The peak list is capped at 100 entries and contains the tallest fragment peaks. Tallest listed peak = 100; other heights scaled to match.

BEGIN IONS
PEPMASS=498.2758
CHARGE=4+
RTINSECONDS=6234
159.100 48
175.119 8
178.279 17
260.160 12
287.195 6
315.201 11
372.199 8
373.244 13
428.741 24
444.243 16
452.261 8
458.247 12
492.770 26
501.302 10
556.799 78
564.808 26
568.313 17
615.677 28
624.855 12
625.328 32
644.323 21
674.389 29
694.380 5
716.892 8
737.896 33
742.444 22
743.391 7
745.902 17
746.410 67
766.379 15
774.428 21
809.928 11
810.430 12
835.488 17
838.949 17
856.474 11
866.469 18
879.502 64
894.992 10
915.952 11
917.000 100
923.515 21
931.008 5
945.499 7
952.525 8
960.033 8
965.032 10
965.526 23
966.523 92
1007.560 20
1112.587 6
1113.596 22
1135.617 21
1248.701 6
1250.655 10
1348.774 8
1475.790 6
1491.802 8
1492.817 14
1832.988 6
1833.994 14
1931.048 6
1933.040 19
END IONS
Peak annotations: 175.119: y1; 159.100: z1; 315.201: z2; 444.243: z3; 644.323: z5; 743.391: z6; 372.199: z6++; 856.474: z7; 428.741: z7++; 492.770: z8++; 1112.587: z9; 556.799: z9++; 625.328: z10++; 745.902: z12++; 809.928: z13++; 866.469: z14++; 615.677: z15+++; 260.160: c2; 373.244: c3; 501.302: c4; 742.444: c6; 879.502: c7; 1007.560: c8; 1135.617: c9; 568.313: c9++; 1248.701: c10; 624.855: c10++; 674.389: c11++; 774.428: c13++; 838.949: c14++; 1832.988: c15; 917.000: c15++; 1113.596: z9+H; 1250.655: z10+H; 1491.802: z12+H; 810.430: z13++ isotope
ID: ELLQQLHQQLVEAERR (prob. 99%)
Modified residues: none; Elemental formula: C85H144N28O27; Calculated mass: 1989.0756 Da; Mass error: -0.7 ppm; Explained intensity: 62%; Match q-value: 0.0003; Protein match: LisH domain-containing protein ARMC9 (Armc9, Q9D2I5); Protein's organism: Mus musculus; Precursor neutral mass: 1989.074 Da

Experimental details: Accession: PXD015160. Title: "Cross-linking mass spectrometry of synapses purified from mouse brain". Source organism: Mus musculus. The sample: material: hippocampal synaptosomes; treatment: DSSO cross-linking. Protease used: trypsin. Spectra from LTQ Orbitrap, fragmentation method ETD.